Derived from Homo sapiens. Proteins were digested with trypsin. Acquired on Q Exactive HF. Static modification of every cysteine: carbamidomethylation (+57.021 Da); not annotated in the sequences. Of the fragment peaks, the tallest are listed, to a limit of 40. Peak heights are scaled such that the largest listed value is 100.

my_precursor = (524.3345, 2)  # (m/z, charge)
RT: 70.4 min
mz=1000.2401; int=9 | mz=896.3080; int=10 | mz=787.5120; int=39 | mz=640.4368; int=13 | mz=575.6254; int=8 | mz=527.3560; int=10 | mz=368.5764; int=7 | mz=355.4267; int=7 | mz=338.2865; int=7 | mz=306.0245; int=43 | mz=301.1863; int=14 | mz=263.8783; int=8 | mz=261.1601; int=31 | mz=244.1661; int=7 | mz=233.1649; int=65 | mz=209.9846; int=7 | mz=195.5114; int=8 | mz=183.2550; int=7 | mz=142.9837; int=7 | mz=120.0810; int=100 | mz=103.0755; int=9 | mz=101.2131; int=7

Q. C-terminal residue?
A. The residue is lysine (K).

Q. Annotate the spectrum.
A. immonium F 120.08, a2 233.16, y2 244.17, b2 261.16, y3 301.19, y5 527.36, y6 640.44, y7 787.51

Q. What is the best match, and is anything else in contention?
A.
#1 FLFILLGPK (0.99)

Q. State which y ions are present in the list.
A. y2, y3, y5, y6 and y7.

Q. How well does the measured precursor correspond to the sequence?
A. Since the calculated m/z is 524.3337, the error works out to +1.5 ppm.